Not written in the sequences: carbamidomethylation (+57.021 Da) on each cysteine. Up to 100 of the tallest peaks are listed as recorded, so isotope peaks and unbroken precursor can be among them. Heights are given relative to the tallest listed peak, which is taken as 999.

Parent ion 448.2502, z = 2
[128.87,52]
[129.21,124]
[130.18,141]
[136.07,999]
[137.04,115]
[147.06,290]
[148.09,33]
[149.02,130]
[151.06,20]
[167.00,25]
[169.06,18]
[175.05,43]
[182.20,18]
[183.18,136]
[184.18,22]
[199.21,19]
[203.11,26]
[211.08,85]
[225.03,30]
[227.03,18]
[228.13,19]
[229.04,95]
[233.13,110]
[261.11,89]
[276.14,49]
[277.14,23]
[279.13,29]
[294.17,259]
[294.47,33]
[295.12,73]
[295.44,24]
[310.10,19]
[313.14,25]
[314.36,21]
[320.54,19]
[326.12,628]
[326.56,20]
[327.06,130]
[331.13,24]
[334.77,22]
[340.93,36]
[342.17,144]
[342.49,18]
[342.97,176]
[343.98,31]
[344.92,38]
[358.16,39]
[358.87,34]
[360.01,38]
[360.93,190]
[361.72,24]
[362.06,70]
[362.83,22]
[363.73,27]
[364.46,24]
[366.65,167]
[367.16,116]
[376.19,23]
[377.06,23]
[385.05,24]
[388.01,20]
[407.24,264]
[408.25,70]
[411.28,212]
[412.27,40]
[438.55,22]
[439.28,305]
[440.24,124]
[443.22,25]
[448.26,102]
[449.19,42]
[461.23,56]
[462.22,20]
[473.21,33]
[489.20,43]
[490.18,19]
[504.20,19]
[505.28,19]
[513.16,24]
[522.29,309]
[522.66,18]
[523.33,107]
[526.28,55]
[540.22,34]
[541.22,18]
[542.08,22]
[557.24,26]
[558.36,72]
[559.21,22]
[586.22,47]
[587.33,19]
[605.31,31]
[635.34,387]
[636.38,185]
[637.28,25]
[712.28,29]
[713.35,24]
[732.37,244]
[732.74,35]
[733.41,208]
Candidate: YPLDLFK 99%
Chemical formula: C45H66N8O11
Monoisotopic mass: 894.4851 Da
Matched intensity: 32%
From protein: UPF0182 protein Tery_4385 (Tery_4385, Q10WK0)
Location: 662-668
Neutral mass: 894.486 Da
Residues the ladder does not order: none
Ions assigned:
  147.06 y1
  233.13 a2
  261.11 b2
  276.14 y2-H2O
  294.17 y2
  366.65 y6++
  407.24 y3
  408.25 y3 isotope
  439.28 precursor-H2O++
  489.20 b4
  522.29 y4
  635.34 y5
  636.38 y5 isotope
  732.37 y6

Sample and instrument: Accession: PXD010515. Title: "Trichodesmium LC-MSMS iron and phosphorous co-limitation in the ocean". The analysed material came from Trichodesmium erythraeum IMS101. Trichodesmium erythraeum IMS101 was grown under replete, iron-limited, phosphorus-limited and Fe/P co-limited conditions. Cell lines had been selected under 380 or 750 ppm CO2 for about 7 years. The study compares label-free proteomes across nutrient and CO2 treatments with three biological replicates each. Recorded for this sample: strain: IMS101. Proteolysis was carried out with trypsin. Instrument = Orbitrap Fusion. Fragment masses are of low resolution, good to about 0.5 m/z.